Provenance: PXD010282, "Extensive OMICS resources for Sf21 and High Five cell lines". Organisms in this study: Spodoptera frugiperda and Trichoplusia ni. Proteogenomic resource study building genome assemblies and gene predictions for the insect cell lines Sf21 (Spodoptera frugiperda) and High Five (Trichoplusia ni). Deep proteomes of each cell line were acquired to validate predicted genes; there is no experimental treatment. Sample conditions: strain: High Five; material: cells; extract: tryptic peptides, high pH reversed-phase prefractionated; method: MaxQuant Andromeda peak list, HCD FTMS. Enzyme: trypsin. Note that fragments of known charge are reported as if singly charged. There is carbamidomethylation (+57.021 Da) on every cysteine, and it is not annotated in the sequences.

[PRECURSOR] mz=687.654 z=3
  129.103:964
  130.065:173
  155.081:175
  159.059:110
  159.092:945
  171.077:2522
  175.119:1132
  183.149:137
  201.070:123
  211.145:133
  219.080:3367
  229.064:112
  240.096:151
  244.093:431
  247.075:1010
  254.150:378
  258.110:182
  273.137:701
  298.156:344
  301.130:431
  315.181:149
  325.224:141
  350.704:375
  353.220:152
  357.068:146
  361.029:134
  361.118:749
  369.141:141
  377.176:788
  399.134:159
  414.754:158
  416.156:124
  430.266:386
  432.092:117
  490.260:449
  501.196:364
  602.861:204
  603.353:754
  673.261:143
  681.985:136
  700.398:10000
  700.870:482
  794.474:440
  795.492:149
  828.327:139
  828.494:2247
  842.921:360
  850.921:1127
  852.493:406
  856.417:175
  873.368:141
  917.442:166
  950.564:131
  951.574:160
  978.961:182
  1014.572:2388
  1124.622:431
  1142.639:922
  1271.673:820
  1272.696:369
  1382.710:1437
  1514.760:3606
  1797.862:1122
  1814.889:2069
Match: DMNWDQEQWKPLISDR, 0.99
Calculated monoisotopic mass: 2059.9422 Da
Intensity explained: 80%
Backbone bonds with an ion: 12 of 15
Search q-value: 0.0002
Precursor neutral mass: 2059.940 Da
Peaks accounted for:
175.119 y1+
377.176 y3+
490.260 y4+
603.353 y5+
700.398 y6+
350.704 y6++
828.494 y7+
414.754 y7++
1014.572 y8+
1142.639 y9+
1271.673 y10+
1514.760 y12+
850.921 y13++
1814.889 y14+
247.075 b2+
361.118 b3+
1124.622 y9-H2O+
1382.710 y11-NH3+
1797.862 y14-NH3+
229.064 b2-H2O+
219.080 a2+
681.985 precursor-NH3+++
183.149 PL-CO internal
211.145 PL internal
240.096 QE-H2O internal
244.093 DQ internal
258.110 QE internal
273.137 NW-CO internal
301.130 NW internal
315.181 WK internal
416.156 NWD internal
501.196 DQEQ internal
159.092 imm. W